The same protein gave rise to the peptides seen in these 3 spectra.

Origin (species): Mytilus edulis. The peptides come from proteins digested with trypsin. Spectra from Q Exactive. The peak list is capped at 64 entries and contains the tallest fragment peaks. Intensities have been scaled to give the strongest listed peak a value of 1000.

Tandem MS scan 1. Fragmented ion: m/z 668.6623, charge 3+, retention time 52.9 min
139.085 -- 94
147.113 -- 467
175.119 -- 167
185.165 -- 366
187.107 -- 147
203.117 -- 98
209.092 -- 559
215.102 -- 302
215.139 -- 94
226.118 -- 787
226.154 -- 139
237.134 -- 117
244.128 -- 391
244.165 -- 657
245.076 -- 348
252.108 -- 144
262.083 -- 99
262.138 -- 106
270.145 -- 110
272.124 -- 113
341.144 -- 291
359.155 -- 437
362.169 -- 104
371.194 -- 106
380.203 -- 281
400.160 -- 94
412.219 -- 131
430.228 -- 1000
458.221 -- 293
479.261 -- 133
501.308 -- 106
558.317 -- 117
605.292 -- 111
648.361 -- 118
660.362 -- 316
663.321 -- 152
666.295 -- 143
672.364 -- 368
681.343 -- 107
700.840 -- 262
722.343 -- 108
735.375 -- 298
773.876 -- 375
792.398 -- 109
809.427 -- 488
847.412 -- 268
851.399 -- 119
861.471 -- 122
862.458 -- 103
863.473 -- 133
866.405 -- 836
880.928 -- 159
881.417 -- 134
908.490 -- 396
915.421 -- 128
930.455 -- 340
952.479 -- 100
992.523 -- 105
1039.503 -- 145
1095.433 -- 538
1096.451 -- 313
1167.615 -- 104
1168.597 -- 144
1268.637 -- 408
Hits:
#1 DKDVFMTC(cam)VVHNKPADK (confidence 0.99)
What each peak is: y1 147.113, y2 262.138, y4 430.228, y5 558.317, y6 672.364, y7 809.427, y8 908.490, y11 1268.637, y13++ 773.876, y15++ 880.928, b2 244.128, b3 359.155, b4 458.221, b5 605.292, y4-H2O 412.219, y7-NH3 792.398, b2-H2O 226.118, b3-H2O 341.144, internal DV-CO 187.107, internal DV 215.102, internal KP 226.154, internal VH 237.134, internal HN 252.108, internal TC(cam) 262.083, internal DVF 362.169, internal HNK 380.203

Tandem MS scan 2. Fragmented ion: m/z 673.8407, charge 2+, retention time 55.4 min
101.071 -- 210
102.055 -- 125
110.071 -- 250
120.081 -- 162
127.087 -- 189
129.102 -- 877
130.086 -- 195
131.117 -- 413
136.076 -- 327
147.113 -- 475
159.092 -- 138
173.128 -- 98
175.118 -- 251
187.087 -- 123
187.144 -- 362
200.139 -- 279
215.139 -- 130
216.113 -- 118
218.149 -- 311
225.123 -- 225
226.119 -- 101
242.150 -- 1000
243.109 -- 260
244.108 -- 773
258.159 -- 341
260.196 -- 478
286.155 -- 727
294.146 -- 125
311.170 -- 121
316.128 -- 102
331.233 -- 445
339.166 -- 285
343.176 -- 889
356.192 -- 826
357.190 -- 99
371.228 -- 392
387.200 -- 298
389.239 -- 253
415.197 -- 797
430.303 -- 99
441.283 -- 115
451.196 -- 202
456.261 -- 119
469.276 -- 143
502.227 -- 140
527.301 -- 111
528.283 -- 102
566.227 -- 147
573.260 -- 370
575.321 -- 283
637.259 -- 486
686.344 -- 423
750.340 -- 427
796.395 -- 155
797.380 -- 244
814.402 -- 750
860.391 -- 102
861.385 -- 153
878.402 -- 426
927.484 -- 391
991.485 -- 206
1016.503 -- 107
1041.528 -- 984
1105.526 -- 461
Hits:
#1 IQNIQIADEM(ox)R (confidence 0.99)
What each peak is: y1 175.118, y3 451.196, y4 566.227, y5 637.259, y6 750.340, y7 878.402, y8 991.485, y9 1105.526, b2 242.150, b3 356.192, b4 469.276, y3-CH4SO 387.200, y4-CH4SO 502.227, y5-CH4SO 573.260, y6-CH4SO 686.344, y7-CH4SO 814.402, y7-H2O 860.391, y8-CH4SO 927.484, y9-CH4SO 1041.528, b2-NH3 225.123, b3-NH3 339.166, a4 441.283, Q immonium 101.071, E immonium 102.055

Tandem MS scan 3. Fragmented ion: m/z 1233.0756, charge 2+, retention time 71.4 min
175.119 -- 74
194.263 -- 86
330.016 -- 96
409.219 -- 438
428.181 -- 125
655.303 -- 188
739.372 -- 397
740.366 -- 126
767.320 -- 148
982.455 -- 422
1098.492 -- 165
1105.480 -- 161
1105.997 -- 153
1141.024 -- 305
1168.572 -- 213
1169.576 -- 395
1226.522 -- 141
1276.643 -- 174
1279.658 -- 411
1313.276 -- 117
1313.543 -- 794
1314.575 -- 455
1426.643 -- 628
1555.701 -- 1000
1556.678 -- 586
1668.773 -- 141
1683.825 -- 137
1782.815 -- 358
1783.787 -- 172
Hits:
#1 AIAPDNTNIEISEDQDSKDAYR (confidence 0.99)
What each peak is: y1 175.119, y3 409.219, y6 739.372, y8 982.455, y10 1226.522, y11 1313.543, y12 1426.643, y13 1555.701, y14 1668.773, y15 1782.815, y19++ 1105.480, y20++ 1141.024, internal PDNTNI 655.303

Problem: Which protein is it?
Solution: Ig-like domain-containing protein (MEDL_45308, A0A8S3TS56).

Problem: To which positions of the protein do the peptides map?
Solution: DKDVFMTCVVHNKPADK (45-61), AIAPDNTNIEISEDQDSKDAYR (67-88), IQNIQIADEMR (103-113).

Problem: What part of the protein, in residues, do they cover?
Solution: They cover 50 of 365 residues (14%).